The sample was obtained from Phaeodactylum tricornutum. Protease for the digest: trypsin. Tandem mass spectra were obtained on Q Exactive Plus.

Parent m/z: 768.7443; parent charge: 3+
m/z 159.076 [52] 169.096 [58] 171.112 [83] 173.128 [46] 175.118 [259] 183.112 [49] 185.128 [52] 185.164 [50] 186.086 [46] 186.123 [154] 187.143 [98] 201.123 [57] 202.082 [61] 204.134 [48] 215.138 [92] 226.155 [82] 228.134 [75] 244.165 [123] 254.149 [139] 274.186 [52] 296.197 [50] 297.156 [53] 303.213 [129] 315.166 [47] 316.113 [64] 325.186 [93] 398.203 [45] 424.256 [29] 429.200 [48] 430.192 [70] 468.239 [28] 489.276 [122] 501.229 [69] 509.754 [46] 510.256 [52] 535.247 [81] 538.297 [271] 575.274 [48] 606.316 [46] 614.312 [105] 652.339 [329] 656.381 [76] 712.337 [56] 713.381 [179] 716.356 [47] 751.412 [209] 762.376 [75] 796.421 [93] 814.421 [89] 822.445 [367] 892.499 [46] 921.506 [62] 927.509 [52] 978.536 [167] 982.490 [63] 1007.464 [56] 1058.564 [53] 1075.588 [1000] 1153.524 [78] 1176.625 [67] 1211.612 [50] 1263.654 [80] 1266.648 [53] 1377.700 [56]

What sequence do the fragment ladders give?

The 3+ precursor at m/z 768.7443 corresponds to a neutral mass of 2303.211 Da.

y ions, from the C-terminus, starting at water plus a proton (19.018):
y1 175.118: +156.100 = R
y2 303.213: +128.095 = K
y? 489.276: +186.063 = maybe W, or A + D, or E + G; order not shown
y? 652.339: +163.063 = Y
y? 751.412: +99.073 = V
y? 822.445: +71.033 = A
y? 921.506: +99.061 = V
y? 978.536: +57.030 = G
y? 1075.588: +97.052 = P
y? 1176.625: +101.037 = T
y? 1263.654: +87.029 = S
y? 1377.700: +114.046 = N
What is left from the last y ion to MH+: 926.52 = unidentified residues

With a proton (1.007) as the starting point, the b ladder from the N-terminus reads:
b2 186.123: +185.116 = maybe G + K; order not shown
b3 315.166: +129.043 = E
b4 430.192: +115.026 = D
b5 501.229: +71.037 = A
b6 614.312: +113.083 = L/I
b7 713.381: +99.069 = V
b8 814.421: +101.040 = T
b9 927.509: +113.088 = L/I

Putting the steps together: [185.116 Da]EDALVTLNSTPGVAVY[186.063 Da]KR. This is not a full sequence. Leu and Ile weigh the same, so both are written L.

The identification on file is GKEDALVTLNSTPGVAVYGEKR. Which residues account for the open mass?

GK weighs 185.116, for the gap of 185.116.
GE weighs 186.064, for the gap of 186.063.
Total: 2303.212 Da calculated, 2303.211 Da from the precursor.

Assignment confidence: 99%
Ions assigned: {"169.096": "b_2-17", "171.112": "internal-VA", "173.128": "internal-VT-28", "175.118": "y_1", "183.112": "internal-VT-18", "185.128": "internal-AL", "186.123": "b_2", "187.143": "internal-TL-28", "201.123": "internal-VT", "202.082": "internal-NS", "215.138": "internal-TL", "228.134": "internal-LN", "254.149": "internal-PGV", "297.156": "b_3-18", "303.213": "y_2", "315.166": "b_3", "316.113": "internal-EDA", "325.186": "internal-PGVA", "424.256": "internal-PGVAV", "430.192": "b_4", "489.276": "y_4", "501.229": "b_5", "538.297": "y_10(2+)", "606.316": "b_12-18(2+)", "614.312": "b_6", "652.339": "y_5", "713.381": "b_7", "751.412": "y_6", "796.421": "y_15(2+)", "814.421": "b_8", "822.445": "y_7", "921.506": "y_8", "927.509": "b_9", "978.536": "y_9", "1058.564": "y_10-17", "1075.588": "y_10", "1176.625": "y_11", "1211.612": "b_12-18", "1263.654": "y_12", "1377.700": "y_13"}